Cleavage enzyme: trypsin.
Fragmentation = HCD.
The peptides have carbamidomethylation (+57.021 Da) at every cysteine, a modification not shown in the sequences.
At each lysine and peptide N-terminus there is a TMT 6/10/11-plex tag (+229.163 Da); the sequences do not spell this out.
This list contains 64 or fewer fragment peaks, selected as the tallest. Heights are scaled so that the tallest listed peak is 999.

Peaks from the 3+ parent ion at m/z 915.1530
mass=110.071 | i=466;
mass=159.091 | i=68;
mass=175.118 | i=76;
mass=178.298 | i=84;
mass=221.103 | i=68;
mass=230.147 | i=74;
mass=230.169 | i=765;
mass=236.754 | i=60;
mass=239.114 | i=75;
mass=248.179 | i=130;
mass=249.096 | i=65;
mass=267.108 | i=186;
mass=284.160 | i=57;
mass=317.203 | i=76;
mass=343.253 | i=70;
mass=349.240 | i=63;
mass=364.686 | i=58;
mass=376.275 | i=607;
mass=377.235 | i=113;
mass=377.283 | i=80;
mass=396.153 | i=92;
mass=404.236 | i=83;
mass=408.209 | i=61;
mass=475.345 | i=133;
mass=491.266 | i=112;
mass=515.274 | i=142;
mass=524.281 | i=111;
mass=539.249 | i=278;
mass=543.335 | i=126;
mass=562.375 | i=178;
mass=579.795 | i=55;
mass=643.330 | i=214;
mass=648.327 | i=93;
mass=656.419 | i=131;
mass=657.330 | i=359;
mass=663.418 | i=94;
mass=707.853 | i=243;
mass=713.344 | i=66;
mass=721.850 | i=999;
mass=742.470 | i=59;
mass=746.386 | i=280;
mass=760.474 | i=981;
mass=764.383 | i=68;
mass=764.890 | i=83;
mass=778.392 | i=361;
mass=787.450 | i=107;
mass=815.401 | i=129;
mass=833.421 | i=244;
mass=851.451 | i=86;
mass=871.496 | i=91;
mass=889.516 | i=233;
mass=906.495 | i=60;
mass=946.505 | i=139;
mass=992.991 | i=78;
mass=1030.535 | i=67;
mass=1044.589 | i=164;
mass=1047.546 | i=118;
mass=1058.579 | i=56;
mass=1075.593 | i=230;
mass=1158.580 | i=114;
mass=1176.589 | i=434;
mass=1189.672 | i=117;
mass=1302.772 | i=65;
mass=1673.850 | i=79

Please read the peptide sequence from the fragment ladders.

Precursor m/z = 915.1530, charge = 3+, neutral mass = 2742.437 Da.

y-ion ladder, read starting at the C-terminus, from H2O plus a proton (19.018):
y1 376.275: +357.257 = K(+229.16)
y2 475.345: +99.070 = V
y3 562.375: +87.030 = S
y4 663.418: +101.043 = T
y5 760.474: +97.056 = P
y6 889.516: +129.042 = E
y7 1075.593: +186.077 = W
Gap from the last y ion to MH+: 1667.85 = an unassigned stretch

b ions: N-terminus first, starting mass one proton (1.007):
b1 317.203: +316.196 = S with the terminal +229.16
b2 404.236: +87.033 = S
b3 491.266: +87.030 = S
b(n) 746.386: +255.120 = an unassigned stretch
b(n) 833.421: +87.035 = S
b(n) 946.505: +113.084 = L/I
b(n) 1047.546: +101.041 = T
b(n) 1176.589: +129.043 = E

From b 1176.589, y 1075.593 and the neutral mass: 492.27 = an unassigned stretch

Putting the steps together: SSS<gap 255.120>SLTE<gap 492.27>WEPTSVK. This is not a full sequence. Read L as L or I.

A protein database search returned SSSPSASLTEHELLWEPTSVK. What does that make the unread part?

The gap of 255.120 is PSA, calculated 255.122.
The gap of 492.27 is HELL, calculated 492.270.
Whole peptide: calculated 2742.448 Da, measured 2742.437.

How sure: 0.99
Explained peaks: 721.850 -> b12++; 760.474 -> y5; 230.169 -> cleaved tag; 376.275 -> y1; 110.071 -> Imm-H; 1176.589 -> b10; 778.392 -> b13++; 657.330 -> b11++; 746.386 -> b6; 833.421 -> b7; 889.516 -> y6; 1075.593 -> y7; 267.108 -> int(EH); 562.375 -> y3; 946.505 -> b8; 475.345 -> y2; 815.401 -> b7-H2O; 1047.546 -> b9; 1158.580 -> b10-H2O; 491.266 -> b3; 663.418 -> y4; 648.327 -> b11-H2O++; 396.153 -> int(EHE); 871.496 -> y6-H2O; 404.236 -> b2; 317.203 -> b1; 239.114 -> int(EH-CO); 159.091 -> Imm-W; 249.096 -> int(EH-H2O); 742.470 -> y5-H2O; 1058.579 -> y7-NH3